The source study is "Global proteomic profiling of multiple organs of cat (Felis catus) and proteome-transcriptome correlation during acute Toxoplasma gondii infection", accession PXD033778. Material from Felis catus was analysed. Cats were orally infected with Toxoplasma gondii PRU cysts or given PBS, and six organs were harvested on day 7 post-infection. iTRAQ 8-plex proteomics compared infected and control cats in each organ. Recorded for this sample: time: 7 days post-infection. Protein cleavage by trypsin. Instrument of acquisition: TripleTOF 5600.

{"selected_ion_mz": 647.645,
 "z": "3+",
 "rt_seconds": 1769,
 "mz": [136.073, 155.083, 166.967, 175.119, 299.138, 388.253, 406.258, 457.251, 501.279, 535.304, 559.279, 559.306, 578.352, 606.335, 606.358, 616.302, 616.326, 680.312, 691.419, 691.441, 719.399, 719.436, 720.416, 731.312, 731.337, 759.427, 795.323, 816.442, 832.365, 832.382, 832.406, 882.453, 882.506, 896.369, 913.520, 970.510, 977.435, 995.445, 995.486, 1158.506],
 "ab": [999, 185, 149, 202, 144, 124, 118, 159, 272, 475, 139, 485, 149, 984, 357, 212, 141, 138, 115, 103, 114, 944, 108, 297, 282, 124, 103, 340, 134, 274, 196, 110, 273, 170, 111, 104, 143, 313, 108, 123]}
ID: (+304.21)-TEALYYTDDTAM(+15.99)AR, secure, 99%
Mods: an iTRAQ 8-plex tag on the N-terminus and oxidation on M12; Molecular formula: C76[13C]7H129N20[15N]O30S; Calculated mass: 1939.9140 Da; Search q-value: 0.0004; Protein match: ADP-ribosylhydrolase ARH3 (ADPRS, A0ABI7ZRU0); Organism: Felis catus; Neutral mass: 1939.913 Da; Order taken from the database: D9-A13
Matched peaks:
136.073  immonium Y
175.119  y1
406.258  b1
501.279  y5-CH4SO
535.304  b2
578.352  a3
606.335  b3
616.302  y6-CH4SO
680.312  y6
719.436  b4
795.323  y7
832.382  y8-CH4SO
896.369  y8
995.445  y9-CH4SO
1158.506  y10-CH4SO